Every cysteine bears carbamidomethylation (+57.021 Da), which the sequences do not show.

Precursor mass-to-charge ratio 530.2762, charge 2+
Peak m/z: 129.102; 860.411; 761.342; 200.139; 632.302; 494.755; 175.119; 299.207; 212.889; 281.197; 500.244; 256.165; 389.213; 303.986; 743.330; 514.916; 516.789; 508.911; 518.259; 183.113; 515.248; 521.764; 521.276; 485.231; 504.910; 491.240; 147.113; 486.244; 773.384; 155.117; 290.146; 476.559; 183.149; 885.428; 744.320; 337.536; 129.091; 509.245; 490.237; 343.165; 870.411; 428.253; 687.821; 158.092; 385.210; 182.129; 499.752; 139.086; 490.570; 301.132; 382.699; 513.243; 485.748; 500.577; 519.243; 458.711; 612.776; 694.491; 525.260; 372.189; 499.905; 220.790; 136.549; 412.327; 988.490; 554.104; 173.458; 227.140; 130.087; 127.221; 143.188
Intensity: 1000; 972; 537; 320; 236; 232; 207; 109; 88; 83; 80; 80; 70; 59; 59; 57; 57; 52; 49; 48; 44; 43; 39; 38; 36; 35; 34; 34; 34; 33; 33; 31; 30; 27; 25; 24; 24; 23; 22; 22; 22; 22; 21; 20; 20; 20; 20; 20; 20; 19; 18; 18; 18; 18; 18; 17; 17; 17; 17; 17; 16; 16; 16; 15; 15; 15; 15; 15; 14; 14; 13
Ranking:
  AKVENEVDR, probability 99%
Modifications: none | Elemental formula: C43H74N14O17 | Precursor error: +2.1 ppm | Intensity explained: 60% | Cleavages seen: 8 of 8 | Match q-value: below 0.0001 | Precursor neutral mass: 1058.538 Da | Residues whose order the peaks leave open: none
Annotation:
158.09	y1-NH3
175.12	y1
182.13	b2-H2O
183.11	b2-NH3
200.14	b2
281.20	b3-H2O
290.15	y2
299.21	b3
372.19	y3-NH3
389.21	y3
428.25	b4
485.75	y8-H2O(2+)
486.24	y8-NH3(2+)
494.76	y8(2+)
500.24	y4-H2O
518.26	y4
521.28	parent-H2O(2+)
521.76	parent-NH3(2+)
525.26	b5-NH3
632.30	y5
743.33	y6-H2O
744.32	y6-NH3
761.34	y6
860.41	y7
885.43	b8

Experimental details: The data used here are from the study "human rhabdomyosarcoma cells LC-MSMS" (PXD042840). The biological material was derived from Homo sapiens. The sample: run type: blank. Peptides were generated by digestion with trypsin. Precursors were fragmented using HCD; instrument: Q Exactive HF.